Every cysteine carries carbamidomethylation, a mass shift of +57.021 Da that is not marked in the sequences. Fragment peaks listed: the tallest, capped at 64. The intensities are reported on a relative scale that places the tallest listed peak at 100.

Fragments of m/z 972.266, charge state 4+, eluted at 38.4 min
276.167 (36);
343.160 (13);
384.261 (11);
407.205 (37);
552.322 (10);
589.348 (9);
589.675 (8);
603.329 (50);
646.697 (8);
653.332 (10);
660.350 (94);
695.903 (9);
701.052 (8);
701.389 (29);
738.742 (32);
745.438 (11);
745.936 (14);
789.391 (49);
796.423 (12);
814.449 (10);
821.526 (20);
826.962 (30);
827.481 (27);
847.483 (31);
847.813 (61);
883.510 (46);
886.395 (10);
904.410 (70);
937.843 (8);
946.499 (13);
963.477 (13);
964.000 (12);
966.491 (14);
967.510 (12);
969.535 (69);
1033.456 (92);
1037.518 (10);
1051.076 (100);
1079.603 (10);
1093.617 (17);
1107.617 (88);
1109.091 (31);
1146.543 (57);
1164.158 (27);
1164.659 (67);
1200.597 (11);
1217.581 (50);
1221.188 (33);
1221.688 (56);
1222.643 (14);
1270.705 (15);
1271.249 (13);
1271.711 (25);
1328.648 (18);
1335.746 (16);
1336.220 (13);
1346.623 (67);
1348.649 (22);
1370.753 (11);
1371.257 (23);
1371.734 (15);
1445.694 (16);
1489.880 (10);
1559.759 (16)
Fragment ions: y2 +TR (276.17) | y3 +M (407.21) | y5 +PV (603.33) | y6 +G (660.35) | y7 +E (789.39) | y8 +D (904.41) | y9 +E (1033.46) | y10 +L (1146.54) | y11 +A (1217.58) | y12 +E (1346.62) | y13 +V (1445.69) | y14 +N (1559.76) | b4 (384.26) | b8 (821.53) | b13²⁺ (695.90) | b14 +V (1489.88) | b14²⁺ (745.44) | b15²⁺ +Y (826.96) | b16²⁺ +I (883.51) | b16³⁺ (589.35) | b18²⁺ +GD (969.54) | b18³⁺ (646.70) | b19²⁺ +Y (1051.08) | b19³⁺ (701.05) | b20²⁺ +I (1107.62) | b20³⁺ (738.74) | b21²⁺ +L (1164.16) | b22²⁺ +N (1221.19) | b22³⁺ (814.45) | b23²⁺ +V (1270.71) | b23³⁺ (847.48) | b25²⁺ +EA (1370.75) | y8-H2O (886.40) | y17-NH3²⁺ (966.49) | internal DQV (343.16) | b14²⁺+i (745.94) | b23³⁺+i (847.81) | b21²⁺+i (1164.66) | b22²⁺+i (1221.69) | b25²⁺+i (1371.26)
Call: KIAAPQVLKPTDQVYIGDYILNVEALEDEGPVMTR
Confidence: very strong
Not ruled out: none found
PTMs: none; Monoisotopic mass: 3885.0234 Da; Stretches of unproven order: K1-A4, P5-L8, K9-Q13, G17-D18, P31-V32, T34-R35

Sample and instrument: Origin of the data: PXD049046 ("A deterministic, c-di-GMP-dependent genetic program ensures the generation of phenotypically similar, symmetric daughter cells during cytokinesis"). The sample under study is from Myxococcus xanthus. Sample details: material: cells; treatment: biotin 100 µM and cephalexin 35 µg/ml; time: 4 h; medium: 1% CTT liquid medium; extract: streptavidin enrichment of biotinylated proteins, on-bead tryptic digest. Enzymatic digestion was performed using trypsin. The mass spectrometer used was Orbitrap Exploris 480, with HCD as the fragmentation method.